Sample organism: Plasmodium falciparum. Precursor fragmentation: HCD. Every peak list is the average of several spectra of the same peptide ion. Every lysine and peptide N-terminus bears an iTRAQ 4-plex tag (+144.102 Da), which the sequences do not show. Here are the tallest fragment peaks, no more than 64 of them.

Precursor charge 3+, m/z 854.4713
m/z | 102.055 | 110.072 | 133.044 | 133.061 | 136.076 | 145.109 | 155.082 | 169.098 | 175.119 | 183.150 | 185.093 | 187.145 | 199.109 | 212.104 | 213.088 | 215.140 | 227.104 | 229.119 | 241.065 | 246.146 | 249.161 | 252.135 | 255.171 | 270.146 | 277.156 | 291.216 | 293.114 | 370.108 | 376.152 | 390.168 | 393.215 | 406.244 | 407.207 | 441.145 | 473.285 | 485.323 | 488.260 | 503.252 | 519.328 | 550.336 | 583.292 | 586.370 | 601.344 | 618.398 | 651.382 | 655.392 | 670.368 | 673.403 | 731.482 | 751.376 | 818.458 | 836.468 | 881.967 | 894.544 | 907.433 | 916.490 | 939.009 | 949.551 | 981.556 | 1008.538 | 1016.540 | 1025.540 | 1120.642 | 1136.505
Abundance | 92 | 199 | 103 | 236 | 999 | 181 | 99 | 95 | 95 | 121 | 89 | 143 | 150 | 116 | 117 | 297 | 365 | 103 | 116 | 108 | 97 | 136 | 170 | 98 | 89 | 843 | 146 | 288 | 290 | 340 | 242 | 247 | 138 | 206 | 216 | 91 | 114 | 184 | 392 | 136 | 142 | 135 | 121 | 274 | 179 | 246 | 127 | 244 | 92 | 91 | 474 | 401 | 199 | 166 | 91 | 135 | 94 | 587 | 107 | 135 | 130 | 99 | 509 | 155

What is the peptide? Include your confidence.
1) IINTSYLYETVPEYIVLDK - 0.99

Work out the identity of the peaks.
102.055  immonium E
136.076  immonium Y
145.109  intact tag
199.109  PE-CO internal
227.104  PE internal
229.119  LD internal
249.161  YL-CO internal
277.156  YL internal
291.216  y1
293.114  YE internal
390.168  PEY internal
406.244  y2
485.323  b3
503.252  PEYI internal
519.328  y3
586.370  b4
618.398  y4
655.392  b5-H2O
673.403  b5
731.482  y5
818.458  b6-H2O
836.468  b6
894.544  y6
949.551  b7
1120.642  y8

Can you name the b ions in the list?
b3, b4, b5, b6 and b7.

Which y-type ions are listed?
y1, y2, y3, y4, y5, y6 and y8.

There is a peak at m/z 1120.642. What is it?
That's y8 at m/z 1120.642, in other words the last 8 residues (PEYIVLDK), charge 1+.